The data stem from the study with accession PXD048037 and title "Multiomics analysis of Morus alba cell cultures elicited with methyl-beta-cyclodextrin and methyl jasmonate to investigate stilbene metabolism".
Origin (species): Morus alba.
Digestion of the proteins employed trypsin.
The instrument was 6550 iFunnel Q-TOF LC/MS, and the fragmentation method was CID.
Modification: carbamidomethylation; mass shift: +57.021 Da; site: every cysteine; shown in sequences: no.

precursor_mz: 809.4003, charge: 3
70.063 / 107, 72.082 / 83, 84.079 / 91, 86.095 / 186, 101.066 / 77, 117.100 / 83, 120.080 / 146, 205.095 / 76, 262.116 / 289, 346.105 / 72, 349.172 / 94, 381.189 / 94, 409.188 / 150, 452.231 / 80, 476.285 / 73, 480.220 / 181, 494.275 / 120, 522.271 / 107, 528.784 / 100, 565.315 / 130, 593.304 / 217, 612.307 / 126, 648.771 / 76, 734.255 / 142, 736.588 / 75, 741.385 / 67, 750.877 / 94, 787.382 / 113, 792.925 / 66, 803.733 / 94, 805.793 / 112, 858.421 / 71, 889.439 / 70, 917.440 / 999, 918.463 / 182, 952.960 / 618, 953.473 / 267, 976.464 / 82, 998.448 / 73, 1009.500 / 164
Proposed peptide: GFGFIAPYDGGEDLFVHQTSIR (90%)
Modified residues: none | Formula: C112H160N28O33 | Calculated mass: 2425.1703 Da | Mass error: +3.6 ppm | Intensity explained: 63% | Backbone bonds with an ion: 9 of 21 | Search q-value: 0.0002 | From protein: Glycine-rich protein 2b (L484_020155, W9QN36) | Residues: 19-40 | Precursor neutral mass: 2425.179 Da | Order not shown by the fragments: G1-F2, P7-Y8, D9-L14, F15-V16, H17-Q18, T19-R22
Peak identities:
70.063,Imm-P
72.082,Imm-V
86.095,Imm-L/I
120.080,Imm-F
205.095,b2
262.116,b3
381.189,a4
409.188,b4
476.285,y4
494.275,y8++
522.271,b5
565.315,a6
593.304,b6
741.385,y6
787.382,y14++
803.733,p-NH3+++
917.440,y16++
952.960,y17++
1009.500,y18++